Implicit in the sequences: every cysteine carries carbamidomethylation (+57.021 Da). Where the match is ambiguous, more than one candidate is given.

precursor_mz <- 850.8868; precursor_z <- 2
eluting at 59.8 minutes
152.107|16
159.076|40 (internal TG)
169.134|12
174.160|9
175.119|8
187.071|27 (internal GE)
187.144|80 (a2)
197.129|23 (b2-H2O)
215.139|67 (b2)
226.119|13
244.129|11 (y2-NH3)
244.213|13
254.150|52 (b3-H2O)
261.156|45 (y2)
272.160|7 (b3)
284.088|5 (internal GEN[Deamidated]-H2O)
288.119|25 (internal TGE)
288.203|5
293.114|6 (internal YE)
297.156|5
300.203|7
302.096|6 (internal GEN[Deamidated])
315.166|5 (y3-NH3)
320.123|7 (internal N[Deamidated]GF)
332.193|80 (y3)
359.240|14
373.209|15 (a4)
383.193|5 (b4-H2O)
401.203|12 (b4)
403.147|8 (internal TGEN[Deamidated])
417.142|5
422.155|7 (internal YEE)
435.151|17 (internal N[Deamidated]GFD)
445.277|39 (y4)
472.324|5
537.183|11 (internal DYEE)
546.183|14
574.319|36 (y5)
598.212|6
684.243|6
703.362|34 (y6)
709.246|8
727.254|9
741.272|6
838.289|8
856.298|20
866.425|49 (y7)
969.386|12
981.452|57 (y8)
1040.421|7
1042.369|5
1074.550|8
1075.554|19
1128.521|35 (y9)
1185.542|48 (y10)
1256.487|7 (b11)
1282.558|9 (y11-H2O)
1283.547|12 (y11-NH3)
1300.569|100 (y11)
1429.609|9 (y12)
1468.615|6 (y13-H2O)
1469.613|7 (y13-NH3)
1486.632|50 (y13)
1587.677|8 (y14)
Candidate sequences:
- LTGEN[Deamidated]GFDYEEIANK (0.99)
PTMs: deamidation on N5 | Calculated monoisotopic mass: 1699.7577 Da | Precursor mass error: +0.8 ppm | Intensity explained: 82% | Backbone bonds with an ion: 13 of 14 | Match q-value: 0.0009 | Species: Entamoeba histolytica | Observed mass: 1699.759 Da | Order not fixed by the main ion series: N14-K15

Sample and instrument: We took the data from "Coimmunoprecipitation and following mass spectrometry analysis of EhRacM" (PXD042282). The material is from Entamoeba histolytica HM-1:IMSS. The sample: strain: HM-1:IMSS; material: trophozoites; genotype: HA-EhRacM overexpression; treatment: DSP crosslinking; medium: BIS medium; extract: anti-HA co-immunoprecipitation eluate. The proteins underwent trypsin digestion. Instrument: Orbitrap Fusion Lumos.